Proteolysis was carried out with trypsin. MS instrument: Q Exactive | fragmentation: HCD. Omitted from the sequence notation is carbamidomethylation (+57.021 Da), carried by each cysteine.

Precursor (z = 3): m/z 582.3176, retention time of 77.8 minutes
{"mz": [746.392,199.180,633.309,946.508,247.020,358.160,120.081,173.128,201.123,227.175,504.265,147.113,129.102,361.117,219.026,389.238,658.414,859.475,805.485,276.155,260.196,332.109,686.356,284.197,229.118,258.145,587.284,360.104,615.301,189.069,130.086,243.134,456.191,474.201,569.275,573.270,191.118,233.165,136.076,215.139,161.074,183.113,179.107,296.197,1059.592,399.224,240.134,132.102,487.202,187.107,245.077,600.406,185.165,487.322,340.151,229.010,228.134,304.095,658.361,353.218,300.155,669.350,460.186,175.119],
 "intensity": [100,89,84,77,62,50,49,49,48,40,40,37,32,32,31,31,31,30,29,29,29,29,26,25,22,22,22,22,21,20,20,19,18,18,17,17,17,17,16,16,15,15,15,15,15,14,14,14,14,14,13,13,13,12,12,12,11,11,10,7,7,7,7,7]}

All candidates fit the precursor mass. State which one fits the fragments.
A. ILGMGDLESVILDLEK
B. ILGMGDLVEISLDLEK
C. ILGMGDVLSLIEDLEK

It is C, ILGMGDVLSLIEDLEK. Ion matches (b and y): 7 for A, 8 for B and 13 for C.

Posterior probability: 99%
Peak assignments:
| m/z | ion |
|---|---|
| 129.102 | y1-H2O |
| 130.086 | y1-NH3 |
| 147.113 | y1 |
| 161.074 | GM-CO internal |
| 173.128 | LS-CO internal |
| 183.113 | LS-H2O internal |
| 189.069 | GM internal |
| 199.180 | a2 |
| 201.123 | LS internal |
| 215.139 | IE-CO internal |
| 227.175 | b2 |
| 229.118 | DL internal |
| 243.134 | IE internal |
| 245.077 | ED internal |
| 258.145 | y2-H2O |
| 276.155 | y2 |
| 284.197 | b3 |
| 304.095 | MGD internal |
| 340.151 | IED-H2O internal |
| 358.160 | IED internal |
| 361.117 | GMGD internal |
| 389.238 | y3 |
| 487.202 | EDLE internal |
| 504.265 | y4 |
| 569.275 | b6-H2O |
| 587.284 | b6 |
| 615.301 | y5-H2O |
| 633.309 | y5 |
| 658.361 | a7 |
| 686.356 | b7 |
| 746.392 | y6 |
| 859.475 | y7 |
| 946.508 | y8 |
| 1059.592 | y9 |